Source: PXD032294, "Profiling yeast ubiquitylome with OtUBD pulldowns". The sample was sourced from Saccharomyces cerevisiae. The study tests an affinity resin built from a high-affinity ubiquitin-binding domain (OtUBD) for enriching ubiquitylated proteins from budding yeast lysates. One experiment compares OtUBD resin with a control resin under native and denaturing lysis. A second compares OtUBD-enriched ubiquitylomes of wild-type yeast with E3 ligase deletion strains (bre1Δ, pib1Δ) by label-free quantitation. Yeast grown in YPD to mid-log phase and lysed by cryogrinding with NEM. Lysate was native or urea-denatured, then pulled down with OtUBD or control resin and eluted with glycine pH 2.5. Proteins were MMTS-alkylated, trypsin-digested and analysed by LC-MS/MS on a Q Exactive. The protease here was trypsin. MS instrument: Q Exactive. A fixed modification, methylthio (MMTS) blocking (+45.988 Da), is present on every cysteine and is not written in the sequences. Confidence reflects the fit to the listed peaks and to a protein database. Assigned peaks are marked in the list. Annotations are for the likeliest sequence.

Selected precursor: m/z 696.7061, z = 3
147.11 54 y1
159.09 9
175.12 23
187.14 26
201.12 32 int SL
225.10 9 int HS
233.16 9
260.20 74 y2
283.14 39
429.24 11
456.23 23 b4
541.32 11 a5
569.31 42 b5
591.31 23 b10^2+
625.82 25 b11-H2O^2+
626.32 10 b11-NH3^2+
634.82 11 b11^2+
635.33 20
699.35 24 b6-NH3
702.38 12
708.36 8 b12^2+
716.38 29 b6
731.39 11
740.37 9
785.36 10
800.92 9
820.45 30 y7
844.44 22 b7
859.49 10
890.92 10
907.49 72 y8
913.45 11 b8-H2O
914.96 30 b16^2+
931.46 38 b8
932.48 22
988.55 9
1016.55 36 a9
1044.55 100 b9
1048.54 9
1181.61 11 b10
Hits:
  RGNQIFQSLHSFLANDLK | 0.99
Modified residues: none; Molecular formula: C93H146N28O27; Error: +2.5 ppm; Backbone bonds with an ion: 11 of 17; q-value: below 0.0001; Organism: Saccharomyces cerevisiae; Measured neutral mass: 2087.096 Da; Residues whose order the peaks leave open: R1-Q4, L13-D16